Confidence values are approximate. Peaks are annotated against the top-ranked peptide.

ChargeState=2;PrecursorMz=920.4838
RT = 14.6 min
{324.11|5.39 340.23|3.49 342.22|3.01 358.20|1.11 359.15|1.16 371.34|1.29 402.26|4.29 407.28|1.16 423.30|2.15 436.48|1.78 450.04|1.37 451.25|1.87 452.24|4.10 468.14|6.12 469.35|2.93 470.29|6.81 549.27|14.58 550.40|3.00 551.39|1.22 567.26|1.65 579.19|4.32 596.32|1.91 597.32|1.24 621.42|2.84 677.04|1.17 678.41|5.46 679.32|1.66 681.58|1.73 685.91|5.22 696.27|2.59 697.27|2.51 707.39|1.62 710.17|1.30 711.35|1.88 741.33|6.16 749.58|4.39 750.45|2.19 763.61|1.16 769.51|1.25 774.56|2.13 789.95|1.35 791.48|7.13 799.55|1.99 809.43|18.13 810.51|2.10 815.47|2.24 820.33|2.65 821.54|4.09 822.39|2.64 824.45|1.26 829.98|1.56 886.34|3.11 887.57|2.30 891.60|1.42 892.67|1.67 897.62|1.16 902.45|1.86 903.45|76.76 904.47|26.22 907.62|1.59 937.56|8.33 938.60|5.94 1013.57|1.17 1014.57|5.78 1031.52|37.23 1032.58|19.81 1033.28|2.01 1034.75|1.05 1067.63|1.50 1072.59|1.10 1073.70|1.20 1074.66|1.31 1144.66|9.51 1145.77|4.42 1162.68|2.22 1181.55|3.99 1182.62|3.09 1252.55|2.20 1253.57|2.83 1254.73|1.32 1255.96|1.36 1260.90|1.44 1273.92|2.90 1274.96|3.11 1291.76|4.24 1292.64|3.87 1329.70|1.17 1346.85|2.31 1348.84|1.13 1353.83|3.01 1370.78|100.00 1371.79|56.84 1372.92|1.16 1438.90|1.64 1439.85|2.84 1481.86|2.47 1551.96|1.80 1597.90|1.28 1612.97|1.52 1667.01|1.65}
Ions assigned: 402.26 -> y3 +LNR | 903.45 -> y7 | 1031.52 -> y8 +Q | 1144.66 -> y9 +I | 1370.78 -> y11 +PE | 685.91 -> y11 2+ | 342.22 -> b3 +ELV | 470.29 -> b4 +Q | 696.27 -> b6 +PE | 809.43 -> b7 +I | 937.56 -> b8 +Q | 1162.68 -> b10 +PQ | 1291.76 -> b11 +E | 1014.57 -> y8-NH3 | 1481.86 -> y12-NH3 | 791.48 -> b7-H2O | 549.27 -> y4 or b5-H2O | 810.51 -> b7 iso1 | 904.47 -> y7 iso1 | 938.60 -> b8 iso1 | 1032.58 -> y8 iso1 | 1145.77 -> y9 iso1 | 1292.64 -> b11 iso1 | 1371.79 -> y11 iso1
Interpretation: ELVQPEIQPQEFLNR [99%]
PTMs: none
Mass error: +0.2 ppm
Explained intensity: 72%
Source protein: Caprin family member 2 (Caprin2, A0ABK0M449)

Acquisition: organism=Rattus norvegicus. The sample: strain: CHO; material: cells; genotype: stable expression of RNG140-GFP; treatment: anti-GFP immunoprecipitation; extract: immunoprecipitate, in-gel trypsin digest. Digestion: trypsin. Tandem mass spectra were obtained on LTQ Orbitrap Elite. Expect fragment mass errors of up to 0.5 m/z.